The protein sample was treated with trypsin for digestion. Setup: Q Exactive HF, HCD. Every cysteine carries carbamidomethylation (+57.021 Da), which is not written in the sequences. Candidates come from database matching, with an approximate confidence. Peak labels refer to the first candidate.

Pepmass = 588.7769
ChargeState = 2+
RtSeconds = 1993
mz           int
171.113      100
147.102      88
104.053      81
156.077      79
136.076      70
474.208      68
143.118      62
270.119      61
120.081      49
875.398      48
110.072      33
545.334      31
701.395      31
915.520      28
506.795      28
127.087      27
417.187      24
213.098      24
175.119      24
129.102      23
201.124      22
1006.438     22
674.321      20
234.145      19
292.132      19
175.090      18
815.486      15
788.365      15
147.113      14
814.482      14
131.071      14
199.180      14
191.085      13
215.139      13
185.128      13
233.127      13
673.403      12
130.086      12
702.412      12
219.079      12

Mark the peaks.
171.113	b2
104.053	imm. M
156.077	y1
474.208	y5
143.118	a2
270.119	y3
120.081	imm. F
875.398	y9
110.072	imm. H
417.187	y4
213.098	y2
201.124	internal-SL
1006.438	y10
674.321	y7
788.365	y8
191.085	internal-MS-CO
219.079	internal-MS

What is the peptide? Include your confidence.
VAMSNSLGFGGH (99%)